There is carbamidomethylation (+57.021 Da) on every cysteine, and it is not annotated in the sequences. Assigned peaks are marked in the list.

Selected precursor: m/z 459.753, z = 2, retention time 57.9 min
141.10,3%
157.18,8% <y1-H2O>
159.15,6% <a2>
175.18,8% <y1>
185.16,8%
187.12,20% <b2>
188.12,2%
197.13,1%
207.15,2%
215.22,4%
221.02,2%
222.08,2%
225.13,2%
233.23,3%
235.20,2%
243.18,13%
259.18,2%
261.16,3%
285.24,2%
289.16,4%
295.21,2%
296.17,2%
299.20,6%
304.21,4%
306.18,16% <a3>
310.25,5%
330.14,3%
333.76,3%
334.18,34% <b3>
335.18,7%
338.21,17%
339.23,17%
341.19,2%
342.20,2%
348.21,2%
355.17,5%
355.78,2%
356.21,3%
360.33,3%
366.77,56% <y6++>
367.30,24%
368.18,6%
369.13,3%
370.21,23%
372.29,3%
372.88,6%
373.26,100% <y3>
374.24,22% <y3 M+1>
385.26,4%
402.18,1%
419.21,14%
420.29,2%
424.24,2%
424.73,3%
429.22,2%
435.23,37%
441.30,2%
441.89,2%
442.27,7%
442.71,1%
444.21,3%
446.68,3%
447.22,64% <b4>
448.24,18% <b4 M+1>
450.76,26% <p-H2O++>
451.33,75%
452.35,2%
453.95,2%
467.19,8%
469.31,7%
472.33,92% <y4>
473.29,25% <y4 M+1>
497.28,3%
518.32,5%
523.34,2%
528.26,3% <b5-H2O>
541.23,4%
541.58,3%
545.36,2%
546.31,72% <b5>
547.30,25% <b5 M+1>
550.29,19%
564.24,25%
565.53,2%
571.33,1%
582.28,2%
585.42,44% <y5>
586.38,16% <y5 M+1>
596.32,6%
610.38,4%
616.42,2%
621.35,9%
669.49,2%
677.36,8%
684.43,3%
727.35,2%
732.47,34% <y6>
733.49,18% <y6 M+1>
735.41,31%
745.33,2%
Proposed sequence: GEFIVPTR, near certain
Modifications: none
Monoisotopic mass: 917.4971 Da
Backbone bonds with an ion: 5 of 7
From protein: Calmodulin (AB1Y20_022751, A0AB34JJV4)
Location: 591-598
Order not shown by the fragments: G1-E2, P6-T7

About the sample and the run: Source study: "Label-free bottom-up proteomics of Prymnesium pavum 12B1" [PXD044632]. The sample was taken from Prymnesium parvum. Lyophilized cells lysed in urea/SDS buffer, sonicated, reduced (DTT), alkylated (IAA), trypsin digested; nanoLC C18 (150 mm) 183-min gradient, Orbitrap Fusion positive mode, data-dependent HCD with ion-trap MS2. Digestion was done with trypsin. Spectra from Orbitrap Fusion, fragmentation method CID. Fragment masses are of low resolution, good to about 0.5 m/z.